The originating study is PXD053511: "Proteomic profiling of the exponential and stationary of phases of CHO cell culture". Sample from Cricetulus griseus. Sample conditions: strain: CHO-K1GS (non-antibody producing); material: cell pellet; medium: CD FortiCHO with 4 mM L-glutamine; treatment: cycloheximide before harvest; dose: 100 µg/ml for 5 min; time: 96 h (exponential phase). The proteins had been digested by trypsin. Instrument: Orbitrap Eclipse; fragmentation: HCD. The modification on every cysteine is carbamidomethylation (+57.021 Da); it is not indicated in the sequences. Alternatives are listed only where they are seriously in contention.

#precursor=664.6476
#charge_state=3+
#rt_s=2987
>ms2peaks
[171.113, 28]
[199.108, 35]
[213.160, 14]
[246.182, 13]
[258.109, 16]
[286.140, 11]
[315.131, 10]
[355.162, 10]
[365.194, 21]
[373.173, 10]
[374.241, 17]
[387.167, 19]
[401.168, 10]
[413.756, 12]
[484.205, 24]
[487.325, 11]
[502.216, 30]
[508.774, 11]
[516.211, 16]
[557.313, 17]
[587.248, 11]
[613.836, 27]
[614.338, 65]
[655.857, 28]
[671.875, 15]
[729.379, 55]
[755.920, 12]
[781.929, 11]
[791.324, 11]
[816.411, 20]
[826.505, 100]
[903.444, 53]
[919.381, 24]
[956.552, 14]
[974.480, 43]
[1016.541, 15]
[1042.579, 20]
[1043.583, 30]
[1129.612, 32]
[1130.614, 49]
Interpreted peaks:
y7: 729.379
y7²⁺: 365.194
y8: 816.411
y9: 903.444
y10: 974.480
b7: 791.324
b8: 919.381
b3-H2O: 387.167
b4-H2O: 516.211
b5-H2O: 587.248
EAG internal: 258.109
GEQ internal: 315.131
Shortlist: {"EFQEAGEQVASSPADVAEK": 0.90}
Matched intensity: 31%; Cleavages seen: 6 of 18; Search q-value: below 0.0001; Neutral mass: 1990.921 Da; Residues the ladder does not order: E1-E7, P13-K19
Looks chimeric with: TPSSEPELIQVK, 2+, precursor 664.36. Ions: b2 199.108, y2 246.182, b3 286.140, b4 373.173, y3 374.241, y4 487.325, b5 502.216, y7 826.505, y9 1042.579, y10 1129.612